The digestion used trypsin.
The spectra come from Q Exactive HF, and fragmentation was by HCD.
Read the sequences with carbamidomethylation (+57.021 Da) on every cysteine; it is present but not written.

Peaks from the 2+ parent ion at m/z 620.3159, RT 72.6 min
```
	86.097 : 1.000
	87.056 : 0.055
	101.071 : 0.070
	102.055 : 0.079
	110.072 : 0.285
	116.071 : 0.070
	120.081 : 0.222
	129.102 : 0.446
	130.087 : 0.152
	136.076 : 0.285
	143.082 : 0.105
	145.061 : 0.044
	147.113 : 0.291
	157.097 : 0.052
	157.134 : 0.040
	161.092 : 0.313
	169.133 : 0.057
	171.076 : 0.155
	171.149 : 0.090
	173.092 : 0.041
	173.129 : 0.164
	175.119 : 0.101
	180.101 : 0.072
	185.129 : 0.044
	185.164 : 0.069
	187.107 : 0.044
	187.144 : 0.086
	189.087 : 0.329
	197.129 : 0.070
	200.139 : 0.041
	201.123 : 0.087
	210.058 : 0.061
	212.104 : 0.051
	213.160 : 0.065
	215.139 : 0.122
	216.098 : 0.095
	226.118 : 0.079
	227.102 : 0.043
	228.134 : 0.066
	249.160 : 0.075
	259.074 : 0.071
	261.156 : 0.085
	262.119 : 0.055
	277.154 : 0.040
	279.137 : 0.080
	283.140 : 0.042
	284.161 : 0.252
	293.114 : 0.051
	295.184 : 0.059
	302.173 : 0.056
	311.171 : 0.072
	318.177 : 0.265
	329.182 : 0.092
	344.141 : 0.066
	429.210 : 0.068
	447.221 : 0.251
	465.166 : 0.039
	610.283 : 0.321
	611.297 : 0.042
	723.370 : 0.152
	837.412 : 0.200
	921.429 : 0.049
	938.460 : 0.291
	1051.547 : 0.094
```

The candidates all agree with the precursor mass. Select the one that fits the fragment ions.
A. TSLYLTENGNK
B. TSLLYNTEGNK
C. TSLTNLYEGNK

TSLTNLYEGNK, option C. Ion types: b and y; matched: 7 for A, 8 for B and 11 for C.

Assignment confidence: almost certain, 99%
Peak assignments: 86.097: immonium L/I; 87.056: immonium N; 102.055: immonium E; 129.102: y1-H2O; 130.087: y1-NH3; 136.076: immonium Y; 147.113: y1; 161.092: a2; 171.076: b2-H2O; 173.129: int SL-CO; 187.144: int LT-CO; 189.087: b2; 197.129: int LT-H2O; 200.139: int NL-CO; 201.123: int SL; 215.139: int LT; 216.098: int TN; 228.134: int NL; 249.160: int LY-CO; 261.156: y2; 277.154: int LY; 284.161: b3-H2O; 293.114: int YE; 302.173: b3; 311.171: int LTN-H2O; 318.177: y3; 329.182: int LTN; 429.210: y4-H2O; 447.221: y4; 610.283: y5; 723.370: y6; 837.412: y7; 921.429: y8-NH3; 938.460: y8; 1051.547: y9